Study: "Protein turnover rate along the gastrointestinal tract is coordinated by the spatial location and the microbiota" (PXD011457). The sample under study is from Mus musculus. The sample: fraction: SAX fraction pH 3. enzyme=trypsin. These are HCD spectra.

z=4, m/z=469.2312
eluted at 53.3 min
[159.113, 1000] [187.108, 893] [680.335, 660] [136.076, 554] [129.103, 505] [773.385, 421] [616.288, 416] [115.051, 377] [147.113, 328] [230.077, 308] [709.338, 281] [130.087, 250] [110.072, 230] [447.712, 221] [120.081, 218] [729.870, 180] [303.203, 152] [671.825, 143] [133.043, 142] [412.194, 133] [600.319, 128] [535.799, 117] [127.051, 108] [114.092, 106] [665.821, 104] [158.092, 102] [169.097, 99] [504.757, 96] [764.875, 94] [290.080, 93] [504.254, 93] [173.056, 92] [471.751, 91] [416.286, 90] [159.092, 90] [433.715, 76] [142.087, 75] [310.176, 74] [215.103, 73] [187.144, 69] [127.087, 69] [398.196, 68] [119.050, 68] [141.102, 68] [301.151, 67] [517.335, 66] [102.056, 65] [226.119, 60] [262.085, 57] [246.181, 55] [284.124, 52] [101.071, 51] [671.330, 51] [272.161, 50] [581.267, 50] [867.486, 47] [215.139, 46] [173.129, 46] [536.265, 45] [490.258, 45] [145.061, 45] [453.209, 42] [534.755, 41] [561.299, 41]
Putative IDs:
1. GGDVSVC[Carbamidomethyl]EWYRRVYK [high]
PTMs: carbamidomethylation on C7
Precursor mass error: +0.8 ppm
Backbone bonds with an ion: 9 of 14
Precursor neutral mass: 1872.896 Da
Order taken from the database: W9-V13
Ion assignments: imm. E (102.056) | b2 (115.051) | y1-H2O (129.103) | y1-NH3 (130.087) | imm. C(cam) (133.043) | imm. Y (136.076) | y1 (147.113) | imm. W (159.092) | b3 (230.077) | y2 (310.176) | y7++ (535.799) | y8++ (600.319) | y9-H2O++ (671.330) | y9-NH3++ (671.825) | y9++ (680.335) | y10++ (729.870) | y11-NH3++ (764.875) | y11++ (773.385) | y6-NH3 (867.486)